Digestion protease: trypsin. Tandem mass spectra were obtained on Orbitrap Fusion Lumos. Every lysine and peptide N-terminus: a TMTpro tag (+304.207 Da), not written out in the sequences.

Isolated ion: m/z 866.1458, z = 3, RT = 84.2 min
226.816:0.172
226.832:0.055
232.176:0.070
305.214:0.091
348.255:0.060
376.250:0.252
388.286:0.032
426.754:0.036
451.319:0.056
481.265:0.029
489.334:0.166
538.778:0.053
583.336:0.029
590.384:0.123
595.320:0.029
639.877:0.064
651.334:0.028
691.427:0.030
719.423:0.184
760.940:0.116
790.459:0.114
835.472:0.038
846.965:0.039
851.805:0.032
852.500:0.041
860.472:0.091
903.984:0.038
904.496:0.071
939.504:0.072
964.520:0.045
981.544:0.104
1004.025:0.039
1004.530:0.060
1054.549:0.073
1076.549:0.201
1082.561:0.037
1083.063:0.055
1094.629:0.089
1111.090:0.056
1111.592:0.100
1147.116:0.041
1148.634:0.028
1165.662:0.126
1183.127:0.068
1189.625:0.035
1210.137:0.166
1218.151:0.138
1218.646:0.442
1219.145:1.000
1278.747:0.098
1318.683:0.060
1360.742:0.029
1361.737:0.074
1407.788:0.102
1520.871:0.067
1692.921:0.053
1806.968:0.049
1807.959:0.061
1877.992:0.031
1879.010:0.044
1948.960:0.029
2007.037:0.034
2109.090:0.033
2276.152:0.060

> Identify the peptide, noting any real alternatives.
ALTEANGDIELAIENMRK
Confidence: 0.99

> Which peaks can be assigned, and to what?
305.214 intact tag, 348.255 a1, 376.250 b1, 426.754 y4 2+, 451.319 y1, 489.334 b2, 583.336 y7 2+, 590.384 b3, 639.877 y8 2+, 691.427 a4, 719.423 b4, 760.940 y10 2+, 790.459 b5, 835.472 y4-NH3, 846.965 y12 2+, 852.500 y4, 860.472 parent-NH3 3+, 903.984 y13 2+, 904.496 b6, 939.504 y14 2+, 964.520 y5-NH3, 981.544 y5, 1004.025 y15 2+, 1004.530 y15 2+ isotope, 1054.549 y16 2+, 1076.549 b8, 1094.629 y6, 1111.090 y17 2+, 1111.592 y17 2+ isotope, 1148.634 y7-NH3, 1165.662 y7, 1189.625 b9, 1278.747 y8, 1318.683 b10, 1407.788 y9, 1520.871 y10, 1692.921 y12, 1806.968 y13, 1807.959 y13 isotope, 1877.992 y14, 1879.010 y14 isotope, 2007.037 y15

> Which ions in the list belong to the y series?
y1, y4, y5, y6, y7, y8, y9, y10, y12, y13, y14, y15, y16 and y17.

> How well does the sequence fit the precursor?
The deviation from the calculated m/z of 866.1469 is -1.2 ppm.

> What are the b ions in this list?
b1, b2, b3, b4, b5, b6, b8, b9 and b10.